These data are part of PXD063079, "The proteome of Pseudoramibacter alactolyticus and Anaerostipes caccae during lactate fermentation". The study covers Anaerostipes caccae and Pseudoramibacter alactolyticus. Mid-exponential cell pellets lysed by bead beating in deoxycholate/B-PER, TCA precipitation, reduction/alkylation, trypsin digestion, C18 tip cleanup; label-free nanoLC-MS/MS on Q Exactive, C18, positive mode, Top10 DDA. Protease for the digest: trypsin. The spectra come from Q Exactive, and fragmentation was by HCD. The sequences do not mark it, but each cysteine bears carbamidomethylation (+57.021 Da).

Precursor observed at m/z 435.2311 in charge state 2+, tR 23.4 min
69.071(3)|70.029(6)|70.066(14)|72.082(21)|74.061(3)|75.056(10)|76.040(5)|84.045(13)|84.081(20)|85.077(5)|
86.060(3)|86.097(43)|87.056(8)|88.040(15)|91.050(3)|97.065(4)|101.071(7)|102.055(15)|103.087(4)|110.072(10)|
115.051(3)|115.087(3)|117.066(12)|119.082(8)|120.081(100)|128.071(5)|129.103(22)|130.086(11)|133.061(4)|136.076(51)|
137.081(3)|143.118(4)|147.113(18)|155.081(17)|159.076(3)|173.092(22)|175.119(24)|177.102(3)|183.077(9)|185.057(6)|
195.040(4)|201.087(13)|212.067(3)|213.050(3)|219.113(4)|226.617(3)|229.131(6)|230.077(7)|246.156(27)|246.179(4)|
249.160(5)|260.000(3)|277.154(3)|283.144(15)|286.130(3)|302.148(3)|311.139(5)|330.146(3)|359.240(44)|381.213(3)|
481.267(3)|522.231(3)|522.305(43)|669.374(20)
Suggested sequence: EAFYIAR
Chance of being right: 99%
Other possibilities: nothing close
Modifications: none; Monoisotopic mass: 868.4443 Da; Error: +3.8 ppm; Intensity explained: 61%; Bond coverage: 5 of 6; Protein: Acetolactate synthase (ilvB, B0M9P0); Location: 144-150; Stretches of unproven order: E1-A2
Assignments: 84.05 [E-H2O immonium], 86.10 [L/I immonium], 102.06 [a1], 120.08 [F immonium], 136.08 [Y immonium], 137.08 [Y immonium+i], 173.09 [a2], 175.12 [y1], 183.08 [b2-H2O], 201.09 [b2], 219.11 [int(AF)], 229.13 [y2-NH3], 246.16 [y2], 249.16 [int(YI-CO)], 277.15 [int(YI)], 283.14 [int(FY-CO)], 311.14 [int(FY)], 330.15 [b3-H2O], 359.24 [y3], 522.31 [y4], 669.37 [y5]